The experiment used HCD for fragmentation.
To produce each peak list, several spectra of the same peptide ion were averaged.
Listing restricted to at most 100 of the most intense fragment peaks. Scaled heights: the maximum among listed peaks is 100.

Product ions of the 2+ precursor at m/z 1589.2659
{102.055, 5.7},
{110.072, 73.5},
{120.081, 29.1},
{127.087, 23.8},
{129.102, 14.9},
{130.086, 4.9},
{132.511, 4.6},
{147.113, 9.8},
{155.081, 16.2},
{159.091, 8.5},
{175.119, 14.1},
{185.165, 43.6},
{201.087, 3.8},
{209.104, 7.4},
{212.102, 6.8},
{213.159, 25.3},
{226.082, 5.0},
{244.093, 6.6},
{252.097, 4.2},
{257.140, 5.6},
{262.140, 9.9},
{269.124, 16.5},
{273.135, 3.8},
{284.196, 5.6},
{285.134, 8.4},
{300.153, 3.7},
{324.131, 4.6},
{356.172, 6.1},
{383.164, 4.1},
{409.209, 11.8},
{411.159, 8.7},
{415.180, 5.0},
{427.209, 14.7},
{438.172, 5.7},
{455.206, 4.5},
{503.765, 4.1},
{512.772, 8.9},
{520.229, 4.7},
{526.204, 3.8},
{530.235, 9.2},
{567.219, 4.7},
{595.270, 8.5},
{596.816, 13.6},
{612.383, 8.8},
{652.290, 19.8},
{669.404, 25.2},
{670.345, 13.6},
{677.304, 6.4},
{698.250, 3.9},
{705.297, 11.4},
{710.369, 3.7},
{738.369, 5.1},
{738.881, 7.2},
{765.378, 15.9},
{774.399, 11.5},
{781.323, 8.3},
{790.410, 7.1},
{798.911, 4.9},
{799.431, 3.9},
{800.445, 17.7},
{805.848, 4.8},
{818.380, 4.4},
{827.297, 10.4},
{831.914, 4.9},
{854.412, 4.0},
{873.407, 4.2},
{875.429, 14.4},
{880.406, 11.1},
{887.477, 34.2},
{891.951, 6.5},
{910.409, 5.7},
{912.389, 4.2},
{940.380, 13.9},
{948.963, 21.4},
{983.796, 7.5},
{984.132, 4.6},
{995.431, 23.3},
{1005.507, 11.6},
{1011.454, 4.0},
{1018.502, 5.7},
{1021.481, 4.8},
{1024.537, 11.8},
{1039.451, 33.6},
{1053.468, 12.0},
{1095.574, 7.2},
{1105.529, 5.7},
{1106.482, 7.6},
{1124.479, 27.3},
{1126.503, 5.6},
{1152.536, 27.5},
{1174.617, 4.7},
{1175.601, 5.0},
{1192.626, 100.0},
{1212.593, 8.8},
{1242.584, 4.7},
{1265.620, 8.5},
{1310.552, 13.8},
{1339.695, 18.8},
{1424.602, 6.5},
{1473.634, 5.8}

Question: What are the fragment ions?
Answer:
102.06  imm E
110.07  imm H
120.08  imm F
127.09  int GP-CO
155.08  int GP
175.12  y1
185.17  a2
201.09  int AE
209.10  int AH
213.16  b2
284.20  b3
415.18  int GDEI
612.38  y5
669.40  y6
800.45  y7
887.48  y8
910.41  b9
1011.45  a10
1024.54  y9
1039.45  b10
1095.57  y10
1152.54  b11
1174.62  y11-H2O
1175.60  y11-NH3
1192.63  y11
1265.62  b12
1339.70  y12

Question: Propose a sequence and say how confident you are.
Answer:
1) VLAEMGHGDEIIFSDAH(ox)FPAHSMGPQVIR [0.85]
2) VLAEM(ox)GHGDEIIFSDAHFPAHSMGPQVIR [0.15]

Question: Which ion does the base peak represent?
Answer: The ion y11 gives the peak at m/z 1192.626; it corresponds to the last 11 residues (PAHSMGPQVIR), charge 1+.

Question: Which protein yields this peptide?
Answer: L-fucose mutarotase (fucU, P0AEN8), residues 16 to 44.

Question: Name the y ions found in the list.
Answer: y1, y5, y6, y7, y8, y9, y10, y11 and y12.

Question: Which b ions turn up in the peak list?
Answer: b2, b3, b9, b10, b11 and b12.